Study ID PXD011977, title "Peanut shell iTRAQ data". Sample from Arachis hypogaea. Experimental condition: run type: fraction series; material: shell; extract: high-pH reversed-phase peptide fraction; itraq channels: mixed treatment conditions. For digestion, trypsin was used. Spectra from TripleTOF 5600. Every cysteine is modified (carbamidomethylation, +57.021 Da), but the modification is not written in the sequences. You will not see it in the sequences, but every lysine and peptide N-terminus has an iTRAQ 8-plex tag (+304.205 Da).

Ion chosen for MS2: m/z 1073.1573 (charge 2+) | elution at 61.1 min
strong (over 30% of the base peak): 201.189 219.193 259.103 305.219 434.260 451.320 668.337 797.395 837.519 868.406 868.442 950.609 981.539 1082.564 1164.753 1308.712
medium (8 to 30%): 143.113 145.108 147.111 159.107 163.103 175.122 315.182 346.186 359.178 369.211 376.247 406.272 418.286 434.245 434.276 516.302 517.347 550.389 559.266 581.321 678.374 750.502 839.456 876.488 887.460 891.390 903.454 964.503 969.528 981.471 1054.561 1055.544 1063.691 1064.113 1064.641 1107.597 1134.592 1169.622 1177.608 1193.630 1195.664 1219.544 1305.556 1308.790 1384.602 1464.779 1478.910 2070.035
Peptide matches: {"EFSEALTLLSSLVK": 0.99}
Modifications: only the fixed ones | Elemental formula: C84[13C]14H165N21[15N]2O29 | Theoretical neutral mass: 2144.2554 Da | Share of listed intensity explained: 41% | Bonds covered: 11 of 13 | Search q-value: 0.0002 | Measured neutral mass: 2144.300 Da | Order not fixed by the main ion series: S3-E4, S11-L12
Explained peaks: b1 (434.26), y1 (451.32), y2 (550.39), b2 (581.32), y4 (750.50), b4 (797.40), y5 (837.52), b5 (868.44), y6 (950.61), b6 (981.54), y7 (1063.69), precursor-H2O^2 (1064.11), precursor-NH3^2 (1064.64), b7 (1082.56), y8 (1164.75), b8 (1195.66), b9 (1308.71), b11-H2O (1464.78)